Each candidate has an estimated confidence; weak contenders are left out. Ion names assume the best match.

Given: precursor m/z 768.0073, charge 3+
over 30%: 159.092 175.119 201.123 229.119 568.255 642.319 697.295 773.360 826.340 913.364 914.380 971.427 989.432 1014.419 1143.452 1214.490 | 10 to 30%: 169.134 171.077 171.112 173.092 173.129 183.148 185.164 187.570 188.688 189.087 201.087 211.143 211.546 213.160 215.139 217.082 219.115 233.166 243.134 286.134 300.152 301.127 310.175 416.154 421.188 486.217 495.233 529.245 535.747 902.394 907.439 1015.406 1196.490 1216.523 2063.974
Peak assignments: [(971.427, "b8-H2O+"), (913.364, "y7+"), (697.295, "y5+"), (1014.419, "y8+"), (175.119, "y1+"), (1214.490, "y10+"), (642.319, "b5+"), (1143.452, "y9+"), (826.340, "y6+"), (568.255, "y4+"), (989.432, "b8+"), (201.123, "internal DI-CO"), (773.360, "b6+"), (229.119, "internal DI"), (171.112, "internal VA"), (416.154, "b3+"), (217.082, "internal ES"), (902.394, "b7+"), (201.087, "internal AE"), (173.092, "internal AE-CO"), (1196.490, "y10-H2O+"), (529.245, "b4+"), (486.217, "b8-H2O++"), (171.077, "internal TS-H2O"), (301.127, "b2+"), (421.188, "y3+"), (300.152, "internal VAE"), (189.087, "internal TS"), (535.747, "b9-H2O++")]
Sequences that fit: {"YHDILMESVAETSEEFMDR": "99%"}
PTMs: none
Elemental formula: C98H148N24O36S2
Calculated mass: 2300.9929 Da
Matched intensity: 74%
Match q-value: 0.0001
Observed mass: 2301.000 Da
Order not shown by the fragments: Y1-H2, M17-D18

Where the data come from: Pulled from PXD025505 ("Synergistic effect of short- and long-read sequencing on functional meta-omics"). Experimental condition: organism: human gut metagenome; material: feces; clinical group: healthy; extract: protein fraction from sequential DNA/RNA/protein extraction, in-gel tryptic digest. Digest: trypsin. The data come from Q Exactive HF.